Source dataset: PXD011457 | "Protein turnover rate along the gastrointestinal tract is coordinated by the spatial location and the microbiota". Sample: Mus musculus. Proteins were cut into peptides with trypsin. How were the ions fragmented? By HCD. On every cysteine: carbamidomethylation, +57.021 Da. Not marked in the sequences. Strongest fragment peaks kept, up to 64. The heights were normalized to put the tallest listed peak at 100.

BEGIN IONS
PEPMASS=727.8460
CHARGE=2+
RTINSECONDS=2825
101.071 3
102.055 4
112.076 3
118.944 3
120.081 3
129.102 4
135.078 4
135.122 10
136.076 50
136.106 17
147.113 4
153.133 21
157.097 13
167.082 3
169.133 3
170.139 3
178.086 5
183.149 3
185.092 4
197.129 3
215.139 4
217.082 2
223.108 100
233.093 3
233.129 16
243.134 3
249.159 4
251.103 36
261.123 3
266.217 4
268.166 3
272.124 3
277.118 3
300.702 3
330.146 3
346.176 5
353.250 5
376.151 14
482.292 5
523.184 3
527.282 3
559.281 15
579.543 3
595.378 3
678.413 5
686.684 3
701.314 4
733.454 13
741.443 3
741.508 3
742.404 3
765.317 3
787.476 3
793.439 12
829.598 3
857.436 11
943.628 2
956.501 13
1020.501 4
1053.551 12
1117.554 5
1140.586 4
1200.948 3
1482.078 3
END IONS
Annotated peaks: imm E = 102.055, y1-H2O = 135.122, imm Y = 136.076, y1-NH3 = 136.106, y1 = 153.133, int. SP-CO = 157.097, int. SP-H2O = 167.082, int. SP = 185.092, int. LE-CO = 215.139, int. ES = 217.082, a2 = 223.108, b2-H2O = 233.093, int. PY-CO = 233.129, int. LE = 243.134, b2 = 251.103, int. PY = 261.123, y2 = 266.217, y3 = 353.250, int. PYD = 376.151, y4 = 482.292, int. PYDM[Oxidation] = 523.184, y9-CH4SO++ = 527.282, y9++ = 559.281, y5 = 595.378, y6-CH4SO = 678.413, y6 = 742.404, int. PYDM[Oxidation]LE = 765.317, y7-CH4SO = 793.439, y7 = 857.436, y8-CH4SO = 956.501, y8 = 1020.501, y9-CH4SO = 1053.551, y9 = 1117.554, y10-CH4SO = 1140.586
Best match: SYSPYDM[Oxidation]LESIK[Label:13C(6)]
Match probability: 99%
Close rivals: none
Error: +2.2 ppm
Share of listed intensity explained: 80%
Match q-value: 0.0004